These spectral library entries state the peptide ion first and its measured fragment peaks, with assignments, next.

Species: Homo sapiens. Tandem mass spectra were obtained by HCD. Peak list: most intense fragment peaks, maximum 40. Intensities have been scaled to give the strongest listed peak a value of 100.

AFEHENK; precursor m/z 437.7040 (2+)
110.071 [13] immonium H
120.081 [67] immonium F
129.102 [21] y1-H2O
130.086 [9] y1-NH3
147.112 [11] y1
191.117 [100] a2
219.112 [28] b2
221.102 [5]
249.097 [13] int EH-H2O
249.123 [6] int FE-CO
261.155 [21] y2
264.132 [6] y4 2+
267.108 [24] int EH
277.118 [5] int FE
319.647 [16] y5-H2O 2+
328.653 [5] y5 2+
372.187 [16] y3-H2O
378.139 [6] int EHE-H2O
384.177 [4]
384.670 [6]
390.197 [15] y3
393.674 [6] y6-NH3 2+
396.150 [16] int EHE
402.186 [34] y6 2+
414.177 [4] int FEH
429.195 [5] precursor-NH3 2+
457.219 [5] a4
485.215 [8] b4
509.245 [6] y4-H2O
527.256 [44] y4
543.219 [6] int FEHE
614.255 [12] b5
621.262 [10]
638.287 [24] y5-H2O
639.283 [13]
656.298 [61] y5
728.297 [7] b6
729.283 [7]
746.309 [5]
803.366 [15] y6
Posterior probability: 99%